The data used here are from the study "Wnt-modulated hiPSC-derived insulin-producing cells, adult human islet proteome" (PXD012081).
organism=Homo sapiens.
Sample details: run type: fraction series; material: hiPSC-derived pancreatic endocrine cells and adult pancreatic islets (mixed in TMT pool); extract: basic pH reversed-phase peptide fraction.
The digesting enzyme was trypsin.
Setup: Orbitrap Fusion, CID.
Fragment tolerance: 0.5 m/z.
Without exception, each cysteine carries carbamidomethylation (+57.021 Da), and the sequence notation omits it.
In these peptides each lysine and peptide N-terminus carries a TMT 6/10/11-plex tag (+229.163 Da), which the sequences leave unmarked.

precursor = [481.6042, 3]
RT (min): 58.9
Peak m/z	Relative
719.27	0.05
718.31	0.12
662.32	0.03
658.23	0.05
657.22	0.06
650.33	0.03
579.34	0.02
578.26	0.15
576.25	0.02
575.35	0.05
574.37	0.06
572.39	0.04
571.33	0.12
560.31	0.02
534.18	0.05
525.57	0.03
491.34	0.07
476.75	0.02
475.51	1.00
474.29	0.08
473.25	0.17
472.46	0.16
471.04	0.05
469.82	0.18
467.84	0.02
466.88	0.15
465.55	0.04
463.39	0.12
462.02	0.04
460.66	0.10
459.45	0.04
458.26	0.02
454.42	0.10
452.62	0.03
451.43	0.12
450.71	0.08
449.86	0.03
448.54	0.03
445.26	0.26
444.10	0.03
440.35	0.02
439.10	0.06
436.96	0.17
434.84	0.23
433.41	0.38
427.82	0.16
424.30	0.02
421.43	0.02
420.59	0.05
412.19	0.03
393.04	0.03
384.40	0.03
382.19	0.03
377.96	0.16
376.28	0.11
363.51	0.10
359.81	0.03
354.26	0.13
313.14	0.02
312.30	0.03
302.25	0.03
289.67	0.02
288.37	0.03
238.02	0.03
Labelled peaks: 376.28 y1 +K | 491.34 y2 +D | 578.26 y3 +S | 363.51 y4 2+ +M[Oxidation] | 436.96 y5 2+ +F | 458.26 b2 +EV | 571.33 b3 +I | 718.31 b4 +F | 433.41 b5 2+ +M[Oxidation] | 473.25 y2-H2O | 354.26 y4-H2O 2+ | 427.82 y5-H2O 2+ | 475.51 prec-H2O 3+ | 572.39 b3 isotope | 579.34 y3 isotope | 719.27 b4 isotope
Candidate sequences:
1. EVIFM[Oxidation]SDK (98%)
Theoretical neutral mass: 1441.7892 Da
Error: +1.1 ppm
Share of listed intensity explained: 49%
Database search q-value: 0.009
Protein: Deoxycytidylate deaminase (DCTD, P32321)
Position in protein: 124-131
Taxon: Homo sapiens